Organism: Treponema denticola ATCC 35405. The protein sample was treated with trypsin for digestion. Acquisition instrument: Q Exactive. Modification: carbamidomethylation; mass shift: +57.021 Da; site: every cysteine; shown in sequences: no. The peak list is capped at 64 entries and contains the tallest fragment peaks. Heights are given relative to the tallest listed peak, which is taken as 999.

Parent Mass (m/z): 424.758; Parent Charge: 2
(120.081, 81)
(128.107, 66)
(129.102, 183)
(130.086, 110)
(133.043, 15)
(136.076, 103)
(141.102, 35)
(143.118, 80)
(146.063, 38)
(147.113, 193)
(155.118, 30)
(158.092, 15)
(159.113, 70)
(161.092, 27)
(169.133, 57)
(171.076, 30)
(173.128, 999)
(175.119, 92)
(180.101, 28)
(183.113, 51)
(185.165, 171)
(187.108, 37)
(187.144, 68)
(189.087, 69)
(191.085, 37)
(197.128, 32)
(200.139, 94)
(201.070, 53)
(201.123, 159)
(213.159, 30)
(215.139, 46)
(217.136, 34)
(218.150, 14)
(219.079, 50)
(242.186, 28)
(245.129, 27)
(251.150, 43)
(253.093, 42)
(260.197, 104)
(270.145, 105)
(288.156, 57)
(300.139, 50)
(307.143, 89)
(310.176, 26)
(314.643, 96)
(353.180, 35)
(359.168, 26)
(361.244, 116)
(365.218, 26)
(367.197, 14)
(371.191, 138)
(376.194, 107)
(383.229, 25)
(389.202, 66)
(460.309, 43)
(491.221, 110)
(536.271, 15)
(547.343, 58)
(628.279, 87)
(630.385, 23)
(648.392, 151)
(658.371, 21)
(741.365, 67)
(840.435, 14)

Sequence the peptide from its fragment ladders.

The precursor's neutral mass is 847.501 Da, given m/z 424.758 and charge 2+.

y ladder as read from the C-terminus, with water plus a proton (19.018) as the base:
y1 147.113: +128.095 = K
y2 260.197: +113.084 = L/I
y3 361.244: +101.047 = T
y4 460.309: +99.065 = V
y5 547.343: +87.034 = S
y6 648.392: +101.049 = T
MH+ - last y ion: 200.12 = a gap that may be L/I + S, or T + V (this step gives no order)

b ladder, starting at 1.007 for a proton, read from the N-terminus:
b2 201.123: +200.116 = a gap that may be L/I + S, or T + V (this step gives no order)
b4 389.202: +188.079 = a gap that may be G + M, or S + T (this step gives no order)

Together the steps give {200.116}TSVTLK, with each open stretch written as its mass. Leu and Ile weigh the same, so both are written L.

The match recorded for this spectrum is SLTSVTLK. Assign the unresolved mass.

200.116 Da is SL, whose residues add up to 200.116.
The peptide's calculated mass is 847.501 Da.

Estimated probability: 0.99
Ion assignments: 129.102 y1-H2O; 130.086 y1-NH3; 147.113 y1; 159.113 int(SV-CO); 161.092 int(TS-CO); 171.076 int(TS-H2O); 173.128 a2; 183.113 b2-H2O; 187.108 int(SV); 187.144 int(LT-CO); 189.087 int(TS); 197.128 int(LT-H2O); 201.123 b2; 215.139 int(LT); 242.186 y2-H2O; 260.197 y2; 270.145 int(TSV-H2O); 288.156 int(TSV); 361.244 y3; 371.191 b4-H2O; 389.202 b4; 460.309 y4; 547.343 y5; 630.385 y6-H2O; 648.392 y6